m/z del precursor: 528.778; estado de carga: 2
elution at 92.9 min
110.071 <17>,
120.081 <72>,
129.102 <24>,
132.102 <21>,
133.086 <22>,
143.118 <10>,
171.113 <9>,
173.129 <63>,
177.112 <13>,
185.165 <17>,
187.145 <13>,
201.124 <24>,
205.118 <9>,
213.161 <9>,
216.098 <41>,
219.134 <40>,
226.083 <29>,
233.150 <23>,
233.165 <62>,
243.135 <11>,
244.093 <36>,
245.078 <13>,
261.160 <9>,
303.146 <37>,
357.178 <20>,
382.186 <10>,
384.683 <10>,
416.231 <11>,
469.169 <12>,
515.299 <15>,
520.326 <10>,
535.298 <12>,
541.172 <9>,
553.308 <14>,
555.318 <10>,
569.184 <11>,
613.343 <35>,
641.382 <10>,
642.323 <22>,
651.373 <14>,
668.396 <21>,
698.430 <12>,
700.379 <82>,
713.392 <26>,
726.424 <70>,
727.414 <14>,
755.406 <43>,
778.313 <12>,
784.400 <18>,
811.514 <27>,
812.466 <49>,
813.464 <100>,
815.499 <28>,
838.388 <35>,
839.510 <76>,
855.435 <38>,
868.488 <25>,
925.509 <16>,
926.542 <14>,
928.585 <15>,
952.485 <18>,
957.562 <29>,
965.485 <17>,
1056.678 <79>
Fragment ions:
303.15 → y2
416.23 → y3
515.30 → y4
700.38 → y6
813.46 → y7
244.09 → b2
357.18 → b3
226.08 → b2-H2O
216.10 → a2
110.07 → H immonium
120.08 → F immonium
Best candidate: NEIGQVLHF
Estimated confidence: high, 99%
Competing matches: -
PTMs: none | Elemental formula: C48H73N13O14 | Calculated monoisotopic mass: 1055.5400 Da | Source protein: Serpin B5 (SERPINB5, P36952) | Protein positions: 52-60 | Protein's organism: Homo sapiens

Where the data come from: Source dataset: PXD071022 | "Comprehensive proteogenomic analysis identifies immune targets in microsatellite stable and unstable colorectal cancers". The sample under study is from Homo sapiens. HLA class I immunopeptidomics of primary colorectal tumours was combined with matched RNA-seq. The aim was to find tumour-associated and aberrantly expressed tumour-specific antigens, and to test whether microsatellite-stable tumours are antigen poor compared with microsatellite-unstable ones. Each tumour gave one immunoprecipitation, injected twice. Recorded for this sample: material: primary tumor tissue (colon); clinical group: colorectal adenocarcinoma; extract: HLA class I peptides (W6/32 immunoprecipitation). Protease treatment was omitted before the peptides were measured. Run on Orbitrap Ascend.